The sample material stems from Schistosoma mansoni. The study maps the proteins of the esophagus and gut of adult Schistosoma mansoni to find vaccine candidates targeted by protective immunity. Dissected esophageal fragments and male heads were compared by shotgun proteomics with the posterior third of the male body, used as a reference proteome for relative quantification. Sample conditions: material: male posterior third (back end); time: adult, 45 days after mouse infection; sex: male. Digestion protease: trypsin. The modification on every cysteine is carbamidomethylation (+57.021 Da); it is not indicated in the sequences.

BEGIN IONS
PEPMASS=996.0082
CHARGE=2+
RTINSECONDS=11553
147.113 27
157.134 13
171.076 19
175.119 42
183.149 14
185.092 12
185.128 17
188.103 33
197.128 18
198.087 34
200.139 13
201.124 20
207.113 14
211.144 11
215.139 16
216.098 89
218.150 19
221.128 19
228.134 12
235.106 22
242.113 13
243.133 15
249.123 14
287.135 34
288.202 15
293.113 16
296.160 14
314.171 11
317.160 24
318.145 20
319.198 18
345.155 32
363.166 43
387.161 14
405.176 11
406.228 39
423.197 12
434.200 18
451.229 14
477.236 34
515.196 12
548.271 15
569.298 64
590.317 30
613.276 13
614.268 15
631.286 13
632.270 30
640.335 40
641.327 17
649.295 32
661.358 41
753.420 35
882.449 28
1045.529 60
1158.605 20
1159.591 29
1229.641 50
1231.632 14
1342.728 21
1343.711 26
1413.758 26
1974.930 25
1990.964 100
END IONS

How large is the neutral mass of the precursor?
1990.002 Da, which is the difference m/z − 1.00728 multiplied by 2.

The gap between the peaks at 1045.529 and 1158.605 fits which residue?
The residue matching the gap of 113.076 is leucine or isoleucine (L/I), residue mass 113.084.

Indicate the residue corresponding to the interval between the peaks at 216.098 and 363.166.
Observed 147.068, residue mass 147.068, matched to phenylalanine (F).

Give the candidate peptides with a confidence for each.
1. NTFSQAIALYELAYSTAK | 0.99

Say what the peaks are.
216.098: b2; 569.298: y5; 1045.529: y9; 1229.641: y11; 363.166: b3; 640.335: y6; 406.228: y4; 753.420: y7; 477.236: internal ALYE; 287.135: internal SQA; 198.087: b2-H2O; 188.103: a2; 345.155: b3-H2O; 649.295: b6; 632.270: b6-NH3; 882.449: y8; 147.113: y1; 1413.758: y13; 235.106: internal FS; 1342.728: y12; 1158.605: y10; 201.124: y2-NH3; 218.150: y2; 221.128: internal TF-CO; 319.198: y3; 185.128: internal AI; 293.113: internal YE; 215.139: internal EL-CO; 243.133: internal EL; 207.113: internal FS-CO; 296.160: internal ELA-H2O; 249.123: internal TF; 631.286: b6-H2O; 200.139: y2-H2O; 157.134: internal AI-CO; 314.171: internal ELA

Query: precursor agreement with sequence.
The error is -1.5 ppm relative to the theoretical m/z of 996.0097.

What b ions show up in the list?
b2, b3 and b6.

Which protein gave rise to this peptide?
Putative sj-Ts4 protein (A0A3Q0KCB2), residues 175 to 192 (shared; other genes: 1).